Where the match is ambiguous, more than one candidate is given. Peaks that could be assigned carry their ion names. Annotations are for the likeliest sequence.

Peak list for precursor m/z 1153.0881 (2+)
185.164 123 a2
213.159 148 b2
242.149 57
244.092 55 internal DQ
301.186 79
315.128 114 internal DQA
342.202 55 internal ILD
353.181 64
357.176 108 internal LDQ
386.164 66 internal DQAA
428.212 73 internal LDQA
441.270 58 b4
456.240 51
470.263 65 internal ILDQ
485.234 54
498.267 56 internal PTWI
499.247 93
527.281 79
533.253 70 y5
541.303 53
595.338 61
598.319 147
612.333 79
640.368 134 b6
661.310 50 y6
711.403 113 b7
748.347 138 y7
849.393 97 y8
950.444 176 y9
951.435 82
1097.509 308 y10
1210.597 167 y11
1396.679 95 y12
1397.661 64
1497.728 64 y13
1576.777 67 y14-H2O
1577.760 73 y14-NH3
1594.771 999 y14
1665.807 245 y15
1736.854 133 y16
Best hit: VILDQAAPTWIFTTSQADAEK (confidence 99%)
Modified residues: none
Monoisotopic mass: 2304.1638 Da
Precursor mass error: -0.9 ppm
Explained intensity: 80%
Backbone bonds with an ion: 14 of 20
Taxon: Bacillus atrophaeus
Precursor neutral mass: 2304.162 Da
Residues the ladder does not order: V1-I2, L3-D4, A17-K21

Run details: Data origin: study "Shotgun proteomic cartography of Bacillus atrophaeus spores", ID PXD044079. This sample is of Bacillus atrophaeus ATCC 9372 origin. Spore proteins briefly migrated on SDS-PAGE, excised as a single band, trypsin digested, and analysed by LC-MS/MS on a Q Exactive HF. Sample details: strain: ATCC 9372; material: spores; extract: SDS-PAGE single band, trypsin digest. The sample was digested using trypsin. MS instrument: Q Exactive HF.